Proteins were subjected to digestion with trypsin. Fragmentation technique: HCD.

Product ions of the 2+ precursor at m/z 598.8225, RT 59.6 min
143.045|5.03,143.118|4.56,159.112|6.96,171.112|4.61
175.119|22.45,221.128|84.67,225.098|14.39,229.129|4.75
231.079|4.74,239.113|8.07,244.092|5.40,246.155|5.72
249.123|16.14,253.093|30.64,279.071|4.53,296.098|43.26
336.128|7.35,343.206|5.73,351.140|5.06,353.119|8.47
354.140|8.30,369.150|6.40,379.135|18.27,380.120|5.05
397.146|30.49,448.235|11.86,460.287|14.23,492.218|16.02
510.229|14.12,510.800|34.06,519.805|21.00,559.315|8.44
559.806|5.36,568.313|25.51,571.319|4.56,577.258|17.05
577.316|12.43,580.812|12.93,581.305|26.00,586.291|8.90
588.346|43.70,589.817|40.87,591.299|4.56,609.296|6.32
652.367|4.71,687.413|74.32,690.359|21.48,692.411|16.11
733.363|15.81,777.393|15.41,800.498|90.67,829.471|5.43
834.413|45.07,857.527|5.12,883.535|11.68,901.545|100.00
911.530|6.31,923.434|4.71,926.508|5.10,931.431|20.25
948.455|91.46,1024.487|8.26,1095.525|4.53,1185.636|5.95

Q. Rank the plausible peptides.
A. (carb)-DHTLVQTIAR
Match probability: 99%

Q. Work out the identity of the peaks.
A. 175.12 is y1, 229.13 is y2-17, 239.11 is int. HT, 246.16 is y2, 296.10 is b2, 369.15 is a3, 379.14 is b3-18, 397.15 is b3, 460.29 is y4, 492.22 is b4-18, 510.23 is b4, 510.80 is y9-18(2+), 519.81 is y9(2+), 571.32 is y5-17, 581.31 is a5, 588.35 is y5, 589.82 is precursor-18(2+), 609.30 is b5, 687.41 is y6, 800.50 is y7, 883.54 is y8-18, 901.55 is y8
Probable second peptide in the scan: TFNGSIELC(cam)R/2 at m/z 598.79, with 249.12 is b2, 448.24 is y3, 690.36 is y5, 777.39 is y6, 834.41 is y7, 948.46 is y8, 1095.53 is y9